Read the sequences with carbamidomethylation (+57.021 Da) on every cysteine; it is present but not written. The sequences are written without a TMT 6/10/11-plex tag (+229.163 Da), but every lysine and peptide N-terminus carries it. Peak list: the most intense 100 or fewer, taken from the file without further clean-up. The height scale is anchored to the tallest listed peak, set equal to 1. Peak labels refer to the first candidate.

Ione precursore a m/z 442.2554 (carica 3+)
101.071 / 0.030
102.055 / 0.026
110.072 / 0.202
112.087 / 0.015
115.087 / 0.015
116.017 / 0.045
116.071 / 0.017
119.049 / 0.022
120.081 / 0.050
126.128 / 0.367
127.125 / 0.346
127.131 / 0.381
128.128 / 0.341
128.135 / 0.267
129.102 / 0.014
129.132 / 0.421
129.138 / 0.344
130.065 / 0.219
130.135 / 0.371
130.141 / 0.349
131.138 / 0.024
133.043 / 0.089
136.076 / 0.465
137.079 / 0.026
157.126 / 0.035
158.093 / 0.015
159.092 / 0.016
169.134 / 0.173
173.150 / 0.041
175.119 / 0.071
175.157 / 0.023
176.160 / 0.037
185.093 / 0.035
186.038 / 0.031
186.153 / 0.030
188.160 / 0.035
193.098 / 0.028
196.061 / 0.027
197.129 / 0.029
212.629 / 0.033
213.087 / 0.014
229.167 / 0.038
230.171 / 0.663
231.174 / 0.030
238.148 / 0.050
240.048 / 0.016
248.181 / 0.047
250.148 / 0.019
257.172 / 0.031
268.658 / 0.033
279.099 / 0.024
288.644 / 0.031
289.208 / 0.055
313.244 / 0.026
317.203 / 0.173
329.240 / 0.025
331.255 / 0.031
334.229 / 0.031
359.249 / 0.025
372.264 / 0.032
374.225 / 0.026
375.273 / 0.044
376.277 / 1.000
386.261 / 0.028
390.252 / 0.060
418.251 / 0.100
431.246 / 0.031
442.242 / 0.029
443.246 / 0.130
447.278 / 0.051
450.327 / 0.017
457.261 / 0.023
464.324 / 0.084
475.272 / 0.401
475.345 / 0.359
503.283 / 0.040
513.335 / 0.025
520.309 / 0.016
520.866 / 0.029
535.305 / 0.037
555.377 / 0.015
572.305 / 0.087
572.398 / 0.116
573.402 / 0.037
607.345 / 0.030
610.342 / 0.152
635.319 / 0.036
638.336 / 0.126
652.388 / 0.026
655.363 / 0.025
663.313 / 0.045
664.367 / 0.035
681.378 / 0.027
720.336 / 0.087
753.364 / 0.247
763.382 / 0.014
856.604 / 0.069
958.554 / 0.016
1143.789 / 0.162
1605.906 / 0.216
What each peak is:
ion	m/z
y1	376.28
y2	475.35
y3	572.40
b1	317.20
b2	418.25
b3	475.27
b4	638.34
b5	753.36
y1-NH3	359.25
y3-NH3	555.38
b3-H2O	457.26
a1	289.21
a2	390.25
a3	447.28
a4	610.34
PV-CO internal	169.13
DP-CO internal	185.09
PV internal	197.13
DP internal	213.09
YD internal	279.10
immonium Y	136.08
tag ion	230.17
tag reporter	126.13
tag reporter	127.13
tag reporter	127.13
tag reporter	128.13
tag reporter	128.14
tag reporter	129.13
tag reporter	129.14
tag reporter	130.14
tag reporter	130.14
tag reporter	131.14
immonium Y M+1	137.08
tag ion M+1	231.17
y3 M+1	573.40
Interpretation: STGYDPVK
Estimated confidence: 0.99
Mods: only the fixed ones
Formula: C54[13C]8H99N11[15N]2O18
Mass error: +0.3 ppm
Bond coverage: 7 of 7
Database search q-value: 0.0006
Protein: SUMO-activating enzyme subunit 2 (UBA2, Q9UBT2)
Position in protein: 246-253
Observed mass: 1323.744 Da

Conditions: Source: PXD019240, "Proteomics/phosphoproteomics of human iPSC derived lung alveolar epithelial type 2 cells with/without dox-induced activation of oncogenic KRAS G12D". organism=Homo sapiens. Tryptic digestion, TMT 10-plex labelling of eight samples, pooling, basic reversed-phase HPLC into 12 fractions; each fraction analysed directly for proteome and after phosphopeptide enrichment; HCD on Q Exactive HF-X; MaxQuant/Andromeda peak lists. Protein digestion was performed with trypsin. Spectra were acquired on Q Exactive HF-X. The software merged each recognised isotope cluster into one peak at charge 1.